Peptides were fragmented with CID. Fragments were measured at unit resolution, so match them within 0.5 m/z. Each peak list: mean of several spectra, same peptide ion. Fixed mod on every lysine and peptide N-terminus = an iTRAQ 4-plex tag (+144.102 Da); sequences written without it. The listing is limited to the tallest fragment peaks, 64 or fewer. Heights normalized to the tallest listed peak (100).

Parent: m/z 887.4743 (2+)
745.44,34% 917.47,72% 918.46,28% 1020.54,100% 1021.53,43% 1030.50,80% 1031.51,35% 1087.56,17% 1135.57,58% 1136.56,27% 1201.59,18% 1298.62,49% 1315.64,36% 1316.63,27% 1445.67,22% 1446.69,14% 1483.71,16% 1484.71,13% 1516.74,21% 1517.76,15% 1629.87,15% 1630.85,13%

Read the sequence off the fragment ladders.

Taking the precursor at m/z 887.4743 with its charge of 2+, we get a neutral mass of 1772.934 Da.

Starting from water plus a proton (19.018), the y series reads from the C-terminus:
y ion 1020.54: +1001.52 = a gap, left open
y ion 1135.57: +115.03 = D
y ion 1298.62: +163.05 = Y
y ion 1445.67: +147.05 = F
y ion 1516.74: +71.07 = A
MH+ minus the last y ion: 257.20 = L/I with the terminal +144.10

b series, reading in from the N-terminus, initial value a proton (1.007):
b ion 917.47: +916.46 = a gap, left open
b ion 1030.50: +113.03 = L/I
b ion 1087.56: +57.06 = G
b ion 1201.59: +114.03 = N
b ion 1315.64: +114.05 = N
b ion 1483.71: +168.07 = a gap that fits A + P (order open)
From the final b ion to the whole peptide (MH+ minus water): 272.22 = K(+144.10)

Across the two ladders, b 917.47 to the complement of y 1020.54: 163.06 = Y

So far the sequence reads LAFYDYLGNN[168.07 Da]K, with masses in place of the unread parts. L stands for leucine or isoleucine, which have the same mass.

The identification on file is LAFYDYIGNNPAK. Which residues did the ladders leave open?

168.07: PA, 168.090 by calculation
Peptide mass: 1772.934 Da (calculated).

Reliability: firm, 99%
Fragment annotation: 1020.54 -> y8 | 1135.57 -> y9 | 1298.62 -> y10 | 1445.67 -> y11 | 1516.74 -> y12 | 917.47 -> b6 | 1030.50 -> b7 | 1087.56 -> b8 | 1201.59 -> b9 | 1315.64 -> b10 | 1483.71 -> b12 | 918.46 -> b6 isotope | 1021.53 -> y8 isotope | 1031.51 -> b7 isotope | 1136.56 -> y9 isotope | 1316.63 -> b10 isotope | 1446.69 -> y11 isotope | 1484.71 -> b12 isotope | 1517.76 -> y12 isotope